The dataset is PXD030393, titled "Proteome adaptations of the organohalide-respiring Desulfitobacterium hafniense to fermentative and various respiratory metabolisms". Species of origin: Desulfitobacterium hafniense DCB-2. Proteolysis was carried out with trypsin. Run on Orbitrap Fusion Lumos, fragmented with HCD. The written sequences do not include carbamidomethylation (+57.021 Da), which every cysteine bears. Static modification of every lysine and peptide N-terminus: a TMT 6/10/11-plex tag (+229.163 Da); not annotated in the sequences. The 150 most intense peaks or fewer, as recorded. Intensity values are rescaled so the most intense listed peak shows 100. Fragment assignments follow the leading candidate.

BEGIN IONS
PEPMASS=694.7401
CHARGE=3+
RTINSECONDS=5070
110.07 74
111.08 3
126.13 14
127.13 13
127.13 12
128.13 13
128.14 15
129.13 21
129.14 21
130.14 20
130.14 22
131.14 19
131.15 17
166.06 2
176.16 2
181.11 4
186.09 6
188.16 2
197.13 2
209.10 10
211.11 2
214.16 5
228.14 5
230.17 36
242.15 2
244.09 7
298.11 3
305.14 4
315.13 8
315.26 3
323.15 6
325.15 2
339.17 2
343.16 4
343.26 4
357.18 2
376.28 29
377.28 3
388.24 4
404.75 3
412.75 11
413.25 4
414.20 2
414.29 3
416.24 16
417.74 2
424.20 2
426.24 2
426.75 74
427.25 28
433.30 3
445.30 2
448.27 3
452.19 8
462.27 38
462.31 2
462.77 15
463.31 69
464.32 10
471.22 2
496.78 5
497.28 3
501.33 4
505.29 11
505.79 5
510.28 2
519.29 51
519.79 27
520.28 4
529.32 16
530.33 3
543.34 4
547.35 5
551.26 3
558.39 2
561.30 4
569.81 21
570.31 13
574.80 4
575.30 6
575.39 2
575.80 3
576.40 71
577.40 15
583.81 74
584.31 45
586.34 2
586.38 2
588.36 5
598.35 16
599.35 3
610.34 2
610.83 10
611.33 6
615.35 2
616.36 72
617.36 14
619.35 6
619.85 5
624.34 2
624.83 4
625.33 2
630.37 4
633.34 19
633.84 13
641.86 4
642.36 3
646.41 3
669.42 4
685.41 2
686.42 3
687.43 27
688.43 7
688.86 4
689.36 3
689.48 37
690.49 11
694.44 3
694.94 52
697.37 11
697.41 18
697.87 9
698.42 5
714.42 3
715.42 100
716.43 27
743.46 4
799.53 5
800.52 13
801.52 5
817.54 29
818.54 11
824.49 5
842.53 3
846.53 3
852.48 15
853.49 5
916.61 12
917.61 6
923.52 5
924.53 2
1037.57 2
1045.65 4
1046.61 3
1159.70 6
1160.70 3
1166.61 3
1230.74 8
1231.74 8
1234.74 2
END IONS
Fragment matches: Imm-H (110.07), Imm-H isotope (111.08), tag reporter (126.13), tag reporter (127.13), tag reporter (127.13), tag reporter (128.13), tag reporter (128.14), tag reporter (129.13), tag reporter (129.14), tag reporter (130.14), tag reporter (130.14), tag reporter (131.14), tag reporter (131.15), HA-CO internal (181.11), AN internal (186.09), HA internal (209.10), QI-CO internal (214.16), VQ internal (228.14), whole tag (230.17), QI internal (242.15), NE internal (244.09), ANE internal (315.13), HAN internal (323.15), NEV-H2O internal (325.15), EVQ-H2O internal (339.17), NEV internal (343.16), EVQ internal (357.18), y1 (376.28), y1 isotope (377.28), a2 (388.24), ANEV internal (414.20), b2 (416.24), b6-H2O 2+ (417.74), b6 2+ (426.75), b6 2+ isotope (427.25), y2-H2O (445.30), HANE internal (452.19), b7 2+ (462.27), b7 2+ isotope (462.77), y2 (463.31), y2 isotope (464.32), NEVQ internal (471.22), a3 (501.33), b8-H2O 2+ (510.28), b8 2+ (519.29), b8 2+ isotope (519.79), b3 (529.32), b3 isotope (530.33), y3-H2O (558.39), b9-H2O 2+ (574.80), b9-NH3 2+ (575.30), b9-NH3 2+ isotope (575.80), y3 (576.40), y3 isotope (577.40), b9 2+ (583.81), b9 2+ isotope (584.31), a4 (588.36), b4-H2O (598.35), y14 3+ (599.35), b4 (616.36), b4 isotope (617.36), b10-H2O 2+ (624.34), b10-NH3 2+ (624.83), b10-NH3 2+ isotope (625.33), b10 2+ (633.34), b10 2+ isotope (633.84), a5 (687.43), a5 isotope (688.43), b11-NH3 2+ (688.86), b11-NH3 2+ isotope (689.36), y4 (689.48), y4 isotope (690.49), b11 2+ (697.37), b5-H2O (697.41), b11 2+ isotope (697.87), b5-H2O isotope (698.42), b5 (715.42), b5 isotope (716.43), y5-H2O (799.53), y5-NH3 (800.52), y5-NH3 isotope (801.52), y5 (817.54), y5 isotope (818.54), a6 (824.49), b6 (852.48), b6 isotope (853.49), y6 (916.61), y6 isotope (917.61), b7 (923.52), b7 isotope (924.53), b8 (1037.57), y7 (1045.65), y8 (1159.70), y8 isotope (1160.70), b9 (1166.61), y9 (1230.74), y9 isotope (1231.74)
Hits:
1. GEISVHANEVQILSK (secure)
Formula: C86[13C]8H158N22[15N]2O28; Theoretical neutral mass: 2081.1886 Da; Precursor mass error: +4.7 ppm; Share of listed intensity explained: 85%; Backbone bonds with an ion: 14 of 14; Protein: Lysine--tRNA ligase (lysS, B8FZE8); Taxon: Desulfitobacterium hafniense; Residues whose order the peaks leave open: none